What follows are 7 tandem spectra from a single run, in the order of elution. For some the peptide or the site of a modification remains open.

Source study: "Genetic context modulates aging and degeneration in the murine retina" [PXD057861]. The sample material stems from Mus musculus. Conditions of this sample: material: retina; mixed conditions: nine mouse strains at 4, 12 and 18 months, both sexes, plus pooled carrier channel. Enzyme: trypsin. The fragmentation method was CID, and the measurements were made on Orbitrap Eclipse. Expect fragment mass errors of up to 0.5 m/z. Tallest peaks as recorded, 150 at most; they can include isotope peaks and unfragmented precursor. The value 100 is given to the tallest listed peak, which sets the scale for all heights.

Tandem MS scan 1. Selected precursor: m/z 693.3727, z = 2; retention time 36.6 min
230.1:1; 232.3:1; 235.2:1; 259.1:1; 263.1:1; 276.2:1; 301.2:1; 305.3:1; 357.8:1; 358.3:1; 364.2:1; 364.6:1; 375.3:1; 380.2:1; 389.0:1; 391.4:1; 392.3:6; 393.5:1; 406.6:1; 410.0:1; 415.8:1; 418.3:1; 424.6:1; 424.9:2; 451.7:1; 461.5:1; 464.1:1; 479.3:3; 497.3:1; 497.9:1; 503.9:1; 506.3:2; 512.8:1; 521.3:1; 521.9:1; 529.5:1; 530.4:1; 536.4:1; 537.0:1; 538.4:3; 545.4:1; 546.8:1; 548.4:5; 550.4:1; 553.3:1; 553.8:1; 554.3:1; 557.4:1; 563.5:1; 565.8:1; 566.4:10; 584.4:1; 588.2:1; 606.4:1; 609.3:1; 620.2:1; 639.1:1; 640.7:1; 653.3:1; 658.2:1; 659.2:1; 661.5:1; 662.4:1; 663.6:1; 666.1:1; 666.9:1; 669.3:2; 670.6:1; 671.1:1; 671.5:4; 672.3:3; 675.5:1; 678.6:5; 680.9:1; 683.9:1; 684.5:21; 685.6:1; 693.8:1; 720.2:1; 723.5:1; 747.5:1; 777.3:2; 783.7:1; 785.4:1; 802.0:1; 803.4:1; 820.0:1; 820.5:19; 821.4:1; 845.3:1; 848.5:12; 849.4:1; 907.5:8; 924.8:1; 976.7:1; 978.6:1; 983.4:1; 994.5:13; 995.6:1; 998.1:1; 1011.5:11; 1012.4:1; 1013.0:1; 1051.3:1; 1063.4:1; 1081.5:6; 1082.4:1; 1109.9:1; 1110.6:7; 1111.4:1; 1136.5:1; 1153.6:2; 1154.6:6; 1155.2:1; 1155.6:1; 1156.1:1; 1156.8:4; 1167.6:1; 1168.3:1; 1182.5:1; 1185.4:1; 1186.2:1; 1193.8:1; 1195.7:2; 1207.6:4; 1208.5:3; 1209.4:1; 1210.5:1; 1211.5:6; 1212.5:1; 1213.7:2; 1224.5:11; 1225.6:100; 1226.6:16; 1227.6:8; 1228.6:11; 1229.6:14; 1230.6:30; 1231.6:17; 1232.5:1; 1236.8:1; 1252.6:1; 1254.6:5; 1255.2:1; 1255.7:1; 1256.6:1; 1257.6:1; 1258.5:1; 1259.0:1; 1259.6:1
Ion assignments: -
Ranked matches: unassigned
Observed mass: 1384.731 Da

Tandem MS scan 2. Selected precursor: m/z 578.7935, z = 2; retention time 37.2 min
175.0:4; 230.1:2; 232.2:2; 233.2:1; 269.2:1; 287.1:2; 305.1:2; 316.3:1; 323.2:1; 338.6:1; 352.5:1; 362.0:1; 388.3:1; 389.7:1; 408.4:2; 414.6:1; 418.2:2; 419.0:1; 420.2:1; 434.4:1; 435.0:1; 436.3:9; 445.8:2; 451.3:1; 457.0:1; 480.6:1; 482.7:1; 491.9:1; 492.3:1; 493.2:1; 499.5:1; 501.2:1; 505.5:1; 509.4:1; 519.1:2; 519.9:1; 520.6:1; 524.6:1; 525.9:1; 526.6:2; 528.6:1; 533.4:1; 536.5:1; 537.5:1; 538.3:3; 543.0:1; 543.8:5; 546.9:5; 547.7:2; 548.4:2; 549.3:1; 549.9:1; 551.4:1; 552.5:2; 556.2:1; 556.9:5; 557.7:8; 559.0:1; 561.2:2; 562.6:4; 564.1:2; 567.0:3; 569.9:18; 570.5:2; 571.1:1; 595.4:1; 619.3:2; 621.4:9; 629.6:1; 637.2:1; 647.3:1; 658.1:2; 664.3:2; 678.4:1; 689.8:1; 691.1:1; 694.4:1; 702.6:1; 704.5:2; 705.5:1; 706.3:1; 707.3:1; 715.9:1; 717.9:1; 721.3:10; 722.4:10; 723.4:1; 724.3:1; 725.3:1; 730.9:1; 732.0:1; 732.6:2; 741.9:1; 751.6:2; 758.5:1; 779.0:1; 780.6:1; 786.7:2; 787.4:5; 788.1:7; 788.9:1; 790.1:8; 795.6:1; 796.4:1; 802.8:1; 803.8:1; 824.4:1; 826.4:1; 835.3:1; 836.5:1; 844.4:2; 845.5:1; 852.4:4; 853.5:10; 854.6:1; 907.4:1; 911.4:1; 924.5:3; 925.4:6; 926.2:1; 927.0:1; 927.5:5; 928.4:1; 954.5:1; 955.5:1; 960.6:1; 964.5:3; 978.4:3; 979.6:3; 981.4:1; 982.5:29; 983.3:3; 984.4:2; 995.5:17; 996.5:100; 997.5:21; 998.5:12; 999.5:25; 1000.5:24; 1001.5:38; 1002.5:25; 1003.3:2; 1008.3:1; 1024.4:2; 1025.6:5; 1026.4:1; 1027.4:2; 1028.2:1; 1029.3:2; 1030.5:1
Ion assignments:
m/z 175.0: y1+
m/z 721.3: y6+
m/z 436.3: b1+
m/z 621.4: b3+
m/z 722.4: b4+
m/z 853.5: b5+
m/z 982.5: b6+
m/z 418.2: y3-NH3+
m/z 964.5: b6-H2O+
m/z 569.9: precursor-H2O++
m/z 723.4: b4+ iso1
m/z 854.6: b5+ iso1
m/z 983.3: b6+ iso1
Ranked matches:
  (+304.21)-MGQTMER 80%
Observed mass: 1155.572 Da

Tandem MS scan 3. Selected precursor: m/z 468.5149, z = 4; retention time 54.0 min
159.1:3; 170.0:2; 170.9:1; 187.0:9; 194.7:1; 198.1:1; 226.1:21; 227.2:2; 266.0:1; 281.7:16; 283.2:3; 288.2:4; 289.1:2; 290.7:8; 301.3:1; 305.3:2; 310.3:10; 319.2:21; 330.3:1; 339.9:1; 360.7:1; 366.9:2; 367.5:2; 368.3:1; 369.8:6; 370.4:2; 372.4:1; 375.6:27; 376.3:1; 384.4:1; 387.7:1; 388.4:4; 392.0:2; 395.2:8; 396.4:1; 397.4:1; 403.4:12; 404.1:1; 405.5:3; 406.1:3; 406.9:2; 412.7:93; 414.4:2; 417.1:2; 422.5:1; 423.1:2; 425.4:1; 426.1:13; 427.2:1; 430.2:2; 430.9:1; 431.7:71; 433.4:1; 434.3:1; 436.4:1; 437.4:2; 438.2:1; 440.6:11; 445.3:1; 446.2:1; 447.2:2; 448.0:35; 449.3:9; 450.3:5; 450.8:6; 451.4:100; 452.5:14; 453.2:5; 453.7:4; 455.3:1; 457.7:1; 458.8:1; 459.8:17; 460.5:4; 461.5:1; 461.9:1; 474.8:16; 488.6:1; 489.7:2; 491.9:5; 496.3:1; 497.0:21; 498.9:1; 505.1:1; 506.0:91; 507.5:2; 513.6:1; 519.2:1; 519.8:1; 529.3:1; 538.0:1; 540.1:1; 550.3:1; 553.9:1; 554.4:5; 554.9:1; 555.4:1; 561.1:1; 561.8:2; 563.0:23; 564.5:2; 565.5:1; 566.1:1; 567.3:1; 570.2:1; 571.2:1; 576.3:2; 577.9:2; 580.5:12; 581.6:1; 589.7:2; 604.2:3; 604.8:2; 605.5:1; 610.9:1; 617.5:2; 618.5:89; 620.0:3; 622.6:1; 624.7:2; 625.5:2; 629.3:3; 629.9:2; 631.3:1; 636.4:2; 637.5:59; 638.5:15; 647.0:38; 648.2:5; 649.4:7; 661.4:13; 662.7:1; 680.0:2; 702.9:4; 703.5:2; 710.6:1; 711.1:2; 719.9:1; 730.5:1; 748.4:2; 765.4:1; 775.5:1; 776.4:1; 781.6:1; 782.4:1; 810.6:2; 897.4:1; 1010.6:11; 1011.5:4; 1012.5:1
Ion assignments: -
Ranked matches: no reliable match
Observed mass: 1870.030 Da

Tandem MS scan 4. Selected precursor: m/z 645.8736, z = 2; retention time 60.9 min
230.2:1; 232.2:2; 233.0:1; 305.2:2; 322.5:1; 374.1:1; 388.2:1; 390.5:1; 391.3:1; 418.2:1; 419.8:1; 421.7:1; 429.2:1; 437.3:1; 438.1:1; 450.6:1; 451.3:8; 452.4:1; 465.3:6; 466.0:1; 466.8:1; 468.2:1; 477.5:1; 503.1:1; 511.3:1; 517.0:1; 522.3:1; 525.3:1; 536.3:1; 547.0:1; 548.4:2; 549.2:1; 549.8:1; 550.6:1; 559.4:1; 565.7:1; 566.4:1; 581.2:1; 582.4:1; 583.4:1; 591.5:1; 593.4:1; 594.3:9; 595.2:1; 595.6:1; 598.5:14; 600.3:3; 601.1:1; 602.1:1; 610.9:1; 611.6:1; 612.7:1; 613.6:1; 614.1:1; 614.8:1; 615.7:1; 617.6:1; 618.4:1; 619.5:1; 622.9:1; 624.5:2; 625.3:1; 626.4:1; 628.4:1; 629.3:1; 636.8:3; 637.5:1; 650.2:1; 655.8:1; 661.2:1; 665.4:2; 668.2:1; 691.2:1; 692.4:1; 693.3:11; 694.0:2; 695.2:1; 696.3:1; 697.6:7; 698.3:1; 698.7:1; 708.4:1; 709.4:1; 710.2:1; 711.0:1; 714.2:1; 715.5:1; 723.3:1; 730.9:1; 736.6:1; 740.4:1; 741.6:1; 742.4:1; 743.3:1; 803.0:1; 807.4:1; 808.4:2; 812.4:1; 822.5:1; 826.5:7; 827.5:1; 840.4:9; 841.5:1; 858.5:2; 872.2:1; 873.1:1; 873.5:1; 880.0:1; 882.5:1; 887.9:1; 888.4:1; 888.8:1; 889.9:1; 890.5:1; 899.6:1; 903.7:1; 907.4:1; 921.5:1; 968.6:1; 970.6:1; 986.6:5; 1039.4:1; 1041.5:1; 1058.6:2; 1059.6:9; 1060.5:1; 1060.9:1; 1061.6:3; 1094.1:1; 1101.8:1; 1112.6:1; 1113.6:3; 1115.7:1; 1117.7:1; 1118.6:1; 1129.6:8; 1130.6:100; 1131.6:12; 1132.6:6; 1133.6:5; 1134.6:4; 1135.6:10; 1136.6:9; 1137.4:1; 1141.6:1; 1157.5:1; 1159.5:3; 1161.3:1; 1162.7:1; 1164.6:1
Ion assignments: -
Ranked matches: no reliable match
Observed mass: 1289.733 Da

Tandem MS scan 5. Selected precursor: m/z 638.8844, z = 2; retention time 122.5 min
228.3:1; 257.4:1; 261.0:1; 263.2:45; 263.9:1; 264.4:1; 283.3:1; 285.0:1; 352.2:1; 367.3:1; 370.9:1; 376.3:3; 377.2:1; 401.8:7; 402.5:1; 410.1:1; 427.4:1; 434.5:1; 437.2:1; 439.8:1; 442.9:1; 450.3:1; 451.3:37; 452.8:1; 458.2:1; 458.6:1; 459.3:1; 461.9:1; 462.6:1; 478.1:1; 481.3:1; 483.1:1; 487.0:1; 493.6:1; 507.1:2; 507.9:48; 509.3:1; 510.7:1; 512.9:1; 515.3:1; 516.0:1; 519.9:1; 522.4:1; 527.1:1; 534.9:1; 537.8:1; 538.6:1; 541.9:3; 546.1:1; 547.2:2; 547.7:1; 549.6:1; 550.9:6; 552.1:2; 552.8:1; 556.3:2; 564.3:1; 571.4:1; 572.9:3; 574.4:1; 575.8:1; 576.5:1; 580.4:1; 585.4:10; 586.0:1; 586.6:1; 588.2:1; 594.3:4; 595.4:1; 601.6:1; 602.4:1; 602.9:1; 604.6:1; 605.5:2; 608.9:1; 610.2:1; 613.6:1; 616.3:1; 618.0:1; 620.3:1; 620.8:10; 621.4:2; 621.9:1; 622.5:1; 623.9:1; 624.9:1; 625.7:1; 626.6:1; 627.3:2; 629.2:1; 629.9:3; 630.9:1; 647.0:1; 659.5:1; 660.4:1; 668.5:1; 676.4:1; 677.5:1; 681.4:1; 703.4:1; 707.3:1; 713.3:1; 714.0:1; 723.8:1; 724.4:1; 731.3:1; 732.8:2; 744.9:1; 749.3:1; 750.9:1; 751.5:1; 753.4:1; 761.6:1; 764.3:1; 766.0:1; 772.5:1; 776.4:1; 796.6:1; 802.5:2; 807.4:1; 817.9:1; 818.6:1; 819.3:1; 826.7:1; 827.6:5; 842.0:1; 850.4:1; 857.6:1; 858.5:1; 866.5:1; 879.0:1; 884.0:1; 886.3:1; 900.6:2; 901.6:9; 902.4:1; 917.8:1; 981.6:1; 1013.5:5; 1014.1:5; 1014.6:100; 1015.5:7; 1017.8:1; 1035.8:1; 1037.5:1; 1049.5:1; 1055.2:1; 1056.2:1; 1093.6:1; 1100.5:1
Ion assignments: -
Ranked matches: no confident match
Observed mass: 1275.754 Da

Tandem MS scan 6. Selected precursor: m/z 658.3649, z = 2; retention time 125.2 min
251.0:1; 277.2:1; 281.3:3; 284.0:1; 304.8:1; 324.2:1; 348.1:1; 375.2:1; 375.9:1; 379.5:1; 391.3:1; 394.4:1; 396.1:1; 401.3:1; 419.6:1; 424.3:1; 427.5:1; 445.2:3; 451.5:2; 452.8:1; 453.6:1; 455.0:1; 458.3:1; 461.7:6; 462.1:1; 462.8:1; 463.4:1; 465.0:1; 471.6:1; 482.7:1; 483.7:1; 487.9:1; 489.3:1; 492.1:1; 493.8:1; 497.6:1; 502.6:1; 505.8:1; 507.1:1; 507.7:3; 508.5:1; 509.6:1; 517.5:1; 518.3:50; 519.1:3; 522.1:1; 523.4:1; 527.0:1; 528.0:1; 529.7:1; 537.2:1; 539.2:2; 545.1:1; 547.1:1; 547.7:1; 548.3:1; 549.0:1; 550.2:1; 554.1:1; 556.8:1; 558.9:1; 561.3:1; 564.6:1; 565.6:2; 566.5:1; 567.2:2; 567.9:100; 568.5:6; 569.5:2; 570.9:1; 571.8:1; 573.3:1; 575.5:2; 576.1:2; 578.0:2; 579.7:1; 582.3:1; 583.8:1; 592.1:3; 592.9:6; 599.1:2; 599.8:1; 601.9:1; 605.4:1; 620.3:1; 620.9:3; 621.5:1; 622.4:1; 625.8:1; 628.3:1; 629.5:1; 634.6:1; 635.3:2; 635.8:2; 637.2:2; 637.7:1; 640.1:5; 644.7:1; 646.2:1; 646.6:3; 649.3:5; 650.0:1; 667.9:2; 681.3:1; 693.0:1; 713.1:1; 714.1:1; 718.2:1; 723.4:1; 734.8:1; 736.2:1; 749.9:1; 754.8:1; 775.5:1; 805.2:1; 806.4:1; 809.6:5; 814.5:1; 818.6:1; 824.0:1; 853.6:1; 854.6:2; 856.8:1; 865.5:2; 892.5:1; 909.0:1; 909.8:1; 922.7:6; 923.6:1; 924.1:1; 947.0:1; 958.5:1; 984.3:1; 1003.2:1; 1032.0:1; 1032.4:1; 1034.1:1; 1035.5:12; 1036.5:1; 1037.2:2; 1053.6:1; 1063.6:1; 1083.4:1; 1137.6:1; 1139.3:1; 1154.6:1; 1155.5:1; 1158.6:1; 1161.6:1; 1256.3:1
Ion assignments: -
Ranked matches: no peptide assigned
Observed mass: 1314.715 Da

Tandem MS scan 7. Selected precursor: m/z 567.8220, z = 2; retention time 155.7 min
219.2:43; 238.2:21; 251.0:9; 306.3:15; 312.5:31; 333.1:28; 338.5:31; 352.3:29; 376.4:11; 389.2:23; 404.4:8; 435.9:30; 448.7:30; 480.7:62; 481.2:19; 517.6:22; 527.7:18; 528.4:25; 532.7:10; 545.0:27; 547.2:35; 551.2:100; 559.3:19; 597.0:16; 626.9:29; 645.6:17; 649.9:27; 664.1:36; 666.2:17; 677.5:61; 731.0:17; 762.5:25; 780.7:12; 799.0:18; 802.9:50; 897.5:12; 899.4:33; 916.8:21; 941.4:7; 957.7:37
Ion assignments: -
Ranked matches: unknown
Observed mass: 1133.629 Da